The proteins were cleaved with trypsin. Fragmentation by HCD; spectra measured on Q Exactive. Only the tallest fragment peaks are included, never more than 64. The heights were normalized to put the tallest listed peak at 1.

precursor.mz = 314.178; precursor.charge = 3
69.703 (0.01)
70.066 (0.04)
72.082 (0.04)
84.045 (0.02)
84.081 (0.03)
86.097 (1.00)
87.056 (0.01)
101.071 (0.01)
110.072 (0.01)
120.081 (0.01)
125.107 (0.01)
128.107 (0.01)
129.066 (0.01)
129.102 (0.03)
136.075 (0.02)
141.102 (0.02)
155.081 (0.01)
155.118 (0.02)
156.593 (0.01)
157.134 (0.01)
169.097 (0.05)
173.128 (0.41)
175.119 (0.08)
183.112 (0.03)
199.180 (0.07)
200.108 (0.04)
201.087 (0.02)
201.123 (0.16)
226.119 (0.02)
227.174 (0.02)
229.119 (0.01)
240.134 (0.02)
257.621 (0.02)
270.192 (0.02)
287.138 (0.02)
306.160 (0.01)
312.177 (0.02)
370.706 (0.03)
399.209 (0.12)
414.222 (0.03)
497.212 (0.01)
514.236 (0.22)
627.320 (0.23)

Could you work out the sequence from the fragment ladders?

At charge 3+, a precursor m/z of 314.178 gives a neutral mass of 939.512 Da.

y ladder, starting at 19.018 for water plus a proton, read from the C-terminus:
y1 175.119: +156.101 = R
y2 312.177: +137.058 = H
y3 399.209: +87.032 = S
y4 514.236: +115.027 = D
y5 627.320: +113.084 = L/I
From the final y ion to the full peptide (MH+): 313.20 = a stretch that the mass alone does not identify

So far the sequence reads {313.20}LDSHR, with masses in place of the unread parts. Mass does not tell L from I, so L stands for either.

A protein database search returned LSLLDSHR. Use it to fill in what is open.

313.20 Da is LSL, whose residues add up to 313.200.
Calculated mass 939.514 Da; observed 939.512 Da.

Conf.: 0.99
Assignments: 86.097 imm L/I, 173.128 a2, 627.320 y5, 514.236 y4, 201.123 b2, 399.209 y3, 175.119 y1, 199.180 internal-LL-CO, 200.108 y3++, 370.706 y6++, 414.222 y7++, 183.112 b2-H2O, 312.177 y2, 227.174 internal-LL, 257.621 y4++, 110.072 imm H, 156.593 y2++, 497.212 y4-NH3, 229.119 internal-LD